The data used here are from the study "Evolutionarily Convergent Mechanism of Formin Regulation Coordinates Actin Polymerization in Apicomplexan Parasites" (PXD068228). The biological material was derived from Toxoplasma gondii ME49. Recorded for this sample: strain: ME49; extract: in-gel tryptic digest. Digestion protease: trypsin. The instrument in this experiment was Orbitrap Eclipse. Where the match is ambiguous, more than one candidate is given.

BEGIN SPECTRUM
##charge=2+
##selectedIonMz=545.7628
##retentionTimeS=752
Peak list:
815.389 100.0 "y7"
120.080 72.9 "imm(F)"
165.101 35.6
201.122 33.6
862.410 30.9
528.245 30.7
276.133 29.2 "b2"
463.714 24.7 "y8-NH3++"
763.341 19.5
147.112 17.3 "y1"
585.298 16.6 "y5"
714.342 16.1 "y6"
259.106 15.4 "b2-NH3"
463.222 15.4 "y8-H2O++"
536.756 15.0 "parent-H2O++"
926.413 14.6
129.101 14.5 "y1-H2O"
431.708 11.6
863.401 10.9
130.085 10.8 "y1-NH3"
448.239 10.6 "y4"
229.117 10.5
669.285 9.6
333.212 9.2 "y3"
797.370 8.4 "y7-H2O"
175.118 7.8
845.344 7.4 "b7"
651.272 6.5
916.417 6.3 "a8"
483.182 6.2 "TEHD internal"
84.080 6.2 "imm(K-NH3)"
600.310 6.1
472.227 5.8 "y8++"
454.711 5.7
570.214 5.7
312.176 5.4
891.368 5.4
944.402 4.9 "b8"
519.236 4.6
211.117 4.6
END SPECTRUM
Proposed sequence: FQTEHDSVK
Conf.: 99%
Chemical formula: C47H71N13O17
Share of listed intensity explained: 61%
Backbone bonds with an ion: 8 of 8
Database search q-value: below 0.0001
Source protein: Kinesin heavy chain, putative (TGME49_273560, A0A125YU28)
Position in protein: 894-902
Protein's organism: Toxoplasma gondii
Measured neutral mass: 1089.511 Da
Order not fixed by the main ion series: none